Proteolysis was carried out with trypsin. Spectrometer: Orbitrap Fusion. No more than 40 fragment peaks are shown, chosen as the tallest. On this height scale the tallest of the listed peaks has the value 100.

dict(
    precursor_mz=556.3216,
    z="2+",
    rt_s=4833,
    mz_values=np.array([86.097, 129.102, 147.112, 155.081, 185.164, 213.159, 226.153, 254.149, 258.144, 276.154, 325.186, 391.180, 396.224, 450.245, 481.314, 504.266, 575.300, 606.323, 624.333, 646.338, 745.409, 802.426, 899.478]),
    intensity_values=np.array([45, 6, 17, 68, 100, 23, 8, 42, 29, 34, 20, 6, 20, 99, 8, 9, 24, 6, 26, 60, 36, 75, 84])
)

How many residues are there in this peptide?
A total of 11 residues.

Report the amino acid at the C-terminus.
Lysine, symbol K.

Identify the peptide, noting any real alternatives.
#1 VLPGVAALDEK (prob. 99%)

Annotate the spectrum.
y(1) at 147.112, y(2) at 276.154, y(3) at 391.180, y(4) at 504.266, y(5) at 575.300, y(6) at 646.338, y(7) at 745.409, y(8) at 802.426, y(9) at 899.478, y(9)^2+ at 450.245, b(2) at 213.159, y(1)-H2O at 129.102, y(2)-H2O at 258.144, a(2) at 185.164, int. PG at 155.081, int. PGV at 254.149, int. PGVA at 325.186, int. PGVAA at 396.224, imm(L/I) at 86.097

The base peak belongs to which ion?
The ion at m/z 185.164 is a(2), corresponding to the first 2 residues (VL), charge 1+, minus CO.

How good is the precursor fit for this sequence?
The calculated m/z is 556.3215, so the error is +0.2 ppm.

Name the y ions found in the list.
y1, y2, y3, y4, y5, y6, y7, y8 and y9.

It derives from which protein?
Phosphoglycerate kinase, chloroplastic (P41758), residues 451 to 461; number of other genes with the same peptide: 1.